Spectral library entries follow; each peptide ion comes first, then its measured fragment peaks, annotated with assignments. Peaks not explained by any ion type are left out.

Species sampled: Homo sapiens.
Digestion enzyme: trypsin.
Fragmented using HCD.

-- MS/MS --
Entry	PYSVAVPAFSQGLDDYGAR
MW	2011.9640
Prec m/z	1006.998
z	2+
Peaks
"136.077","3" <immonium Y>
"169.098","2" <internal PA>
"175.120","2" <y1>
"187.109","2" <internal SV>
"233.130","17" <a2>
"251.104","2" <internal YS>
"258.147","5" <internal SVA>
"261.125","14" <b2>
"330.147","13" <b3-H2O>
"339.203","2" <internal AVPA>
"348.157","20" <b3>
"357.214","3" <internal SVAV>
"419.235","6" <a4>
"429.216","14" <b4-H2O>
"447.226","8" <b4>
"466.244","18" <y4>
"490.270","11" <a5>
"500.253","14" <b5-H2O>
"518.264","35" <b5>
"581.272","10" <y5>
"589.340","9" <a6>
"599.321","7" <b6-H2O>
"617.333","16" <b6>
"696.302","2" <y6>
"698.831","3" <y13++>
"699.331","3" <y13++ iso1>
"866.409","3" <y8>
"1081.492","6" <y10>
"1228.568","4" <y11>
"1299.598","3" <y12>
"1378.646","2" <y13-H2O>
"1379.657","3" <y13-H2O iso1>
"1396.660","97" <y13>
"1397.661","100" <y13 iso1>
"1495.731","7" <y14>
"1496.726","10" <y14 iso1>
"1566.766","8" <y15>
"1567.774","10" <y15 iso1>
Certainty: almost certain, 99%

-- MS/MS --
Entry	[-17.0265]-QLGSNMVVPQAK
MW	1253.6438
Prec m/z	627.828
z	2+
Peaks
"101.071","6" <immonium Q>
"129.102","100" <y1-H2O>
"130.087","9" <y1-NH3>
"147.113","15" <y1>
"197.128","13" <a2>
"218.151","9" <y2>
"225.123","12" <b2>
"254.150","8" <a3>
"259.104","6" <internal GSN>
"282.145","2" <b3>
"297.156","12" <internal PQA>
"329.180","2" <y3-NH3>
"346.207","2" <y3>
"351.167","2" <b4-H2O>
"369.177","7" <b4>
"396.224","2" <internal VPQA>
"443.261","57" <y4>
"465.211","8" <b5-H2O>
"483.220","14" <b5>
"542.330","16" <y5>
"614.260","21" <b6>
"641.394","6" <y6>
"772.436","3" <y7>
Certainty: almost certain, 99%